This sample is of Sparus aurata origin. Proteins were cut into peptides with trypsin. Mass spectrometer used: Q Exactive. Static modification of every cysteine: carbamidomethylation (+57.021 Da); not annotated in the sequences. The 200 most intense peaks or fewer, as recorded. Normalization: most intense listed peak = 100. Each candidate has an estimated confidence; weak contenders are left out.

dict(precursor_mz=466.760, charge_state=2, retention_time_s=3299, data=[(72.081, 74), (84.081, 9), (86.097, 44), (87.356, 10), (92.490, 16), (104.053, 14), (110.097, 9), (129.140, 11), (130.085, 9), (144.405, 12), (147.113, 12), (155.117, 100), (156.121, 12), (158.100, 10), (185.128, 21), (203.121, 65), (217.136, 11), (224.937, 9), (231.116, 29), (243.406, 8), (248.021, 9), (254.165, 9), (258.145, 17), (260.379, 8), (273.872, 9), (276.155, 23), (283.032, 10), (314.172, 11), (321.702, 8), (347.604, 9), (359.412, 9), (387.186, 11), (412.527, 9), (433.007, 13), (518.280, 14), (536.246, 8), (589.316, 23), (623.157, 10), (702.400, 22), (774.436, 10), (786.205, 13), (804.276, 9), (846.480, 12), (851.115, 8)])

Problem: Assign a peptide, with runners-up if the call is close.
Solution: VMIALEEK
Est. probability: 99%

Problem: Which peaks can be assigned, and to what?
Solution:
* 72.081 = Imm-V
* 84.081 = Imm-K-NH3
* 86.097 = Imm-L/I
* 104.053 = Imm-M
* 130.085 = y1-NH3
* 147.113 = y1
* 185.128 = internal IA
* 203.121 = a2
* 231.116 = b2
* 258.145 = y2-H2O
* 276.155 = y2
* 314.172 = internal ALE
* 387.186 = y3-H2O
* 518.280 = y4
* 589.316 = y5
* 702.400 = y6